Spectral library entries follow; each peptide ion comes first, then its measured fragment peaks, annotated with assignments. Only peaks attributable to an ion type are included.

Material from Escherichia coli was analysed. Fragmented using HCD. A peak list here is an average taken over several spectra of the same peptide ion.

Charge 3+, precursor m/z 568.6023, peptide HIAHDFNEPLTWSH
120.081, 60 = Imm-F / 156.077, 100 = y1 /
159.092, 32 = Imm-W / 183.150, 26 = internal PL-CO /
209.103, 18 = internal AH / 211.144, 14 = internal PL /
223.156, 45 = a2 / 225.098, 28 = y2-H2O /
230.128, 45 = b4^2+ / 243.109, 70 = y2 /
251.151, 28 = b2 / 253.094, 10 = internal HD /
287.640, 95 = b5^2+ / 294.181, 18 = internal PLT-H2O /
304.177, 17 = b3-H2O / 312.192, 18 = internal PLT /
322.187, 14 = b3 / 324.129, 13 = internal AHD /
361.176, 33 = b6^2+ / 370.691, 16 = y6^2+ /
418.196, 51 = b7^2+ / 429.188, 25 = y3 /
459.247, 11 = b4 / 474.206, 19 = b8-NH3^2+ /
482.717, 15 = b8^2+ / 530.235, 37 = y4 /
574.273, 31 = b5 / 643.325, 7 = y5 /
722.364, 19 = y6-H2O / 740.375, 29 = y6 /
835.385, 13 = b7 / 964.434, 12 = b8
Estimated probability: 99%

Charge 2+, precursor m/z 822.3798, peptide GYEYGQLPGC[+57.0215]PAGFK
120.081, 6 = Imm-F / 129.102, 5 = y1-H2O /
130.086, 4 = y1-NH3 / 136.076, 28 = Imm-Y /
141.102, 2 = internal PA-CO / 147.113, 7 = y1 /
169.097, 4 = internal PA / 186.087, 9 = internal GQ /
193.097, 46 = a2 / 221.092, 35 = b2 /
226.118, 2 = internal PAG / 242.150, 2 = internal QL /
268.165, 3 = internal LPG / 294.181, 2 = y2 /
299.171, 5 = internal GQL / 332.124, 3 = b3-H2O /
349.150, 17 = internal YGQ / 350.134, 18 = b3 /
351.202, 6 = y3 / 373.186, 3 = internal PAGF /
462.235, 2 = internal YGQL / 483.201, 5 = internal PGC[+57.0215]PA /
513.198, 2 = b4 / 519.292, 34 = y5 /
540.223, 4 = internal PGC[+57.0215]PAG / 679.323, 5 = y6 /
698.277, 2 = b6 / 736.344, 7 = y7 /
793.351, 2 = b7-H2O / 811.361, 3 = b7 /
833.396, 100 = y8 / 946.481, 18 = y9 /
1057.516, 3 = y10-NH3 / 1114.535, 2 = y11-NH3 /
1131.561, 15 = y11 / 1294.624, 6 = y12
Estimated probability: 99%